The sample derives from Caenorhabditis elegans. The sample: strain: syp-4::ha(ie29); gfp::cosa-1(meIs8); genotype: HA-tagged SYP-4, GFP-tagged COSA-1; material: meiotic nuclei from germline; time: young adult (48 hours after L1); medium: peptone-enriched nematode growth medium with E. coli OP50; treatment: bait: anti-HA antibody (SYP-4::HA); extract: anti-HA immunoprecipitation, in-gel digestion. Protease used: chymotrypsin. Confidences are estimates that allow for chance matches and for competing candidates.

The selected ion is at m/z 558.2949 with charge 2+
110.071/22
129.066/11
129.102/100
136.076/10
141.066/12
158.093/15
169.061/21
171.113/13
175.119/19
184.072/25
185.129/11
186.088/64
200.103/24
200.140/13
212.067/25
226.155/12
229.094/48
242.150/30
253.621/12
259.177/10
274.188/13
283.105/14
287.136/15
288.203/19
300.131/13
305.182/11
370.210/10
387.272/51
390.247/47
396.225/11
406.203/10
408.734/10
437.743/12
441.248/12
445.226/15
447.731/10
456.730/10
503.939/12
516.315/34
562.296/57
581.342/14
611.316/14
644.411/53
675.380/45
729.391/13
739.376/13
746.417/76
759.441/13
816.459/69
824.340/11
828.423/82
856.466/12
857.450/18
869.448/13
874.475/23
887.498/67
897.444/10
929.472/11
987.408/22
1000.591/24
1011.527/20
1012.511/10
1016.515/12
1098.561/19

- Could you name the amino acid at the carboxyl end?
  Valine [V].

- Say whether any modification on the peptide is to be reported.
  No, there is none to report.

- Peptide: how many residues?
  Number of residues: 10.

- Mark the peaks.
  212.067 [b2-NH3]; 229.094 [b2]; 274.188 [y2]; 283.105 [b3-NH3]; 300.131 [b3]; 387.272 [y3]; 408.734 [y7 2+]; 516.315 [y4]; 644.411 [y5]; 759.441 [y6]; 816.459 [y7]; 887.498 [y8]

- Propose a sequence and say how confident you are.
  NNAGDKEIRV (99%)

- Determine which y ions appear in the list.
  y2, y3, y4, y5, y6, y7 and y8.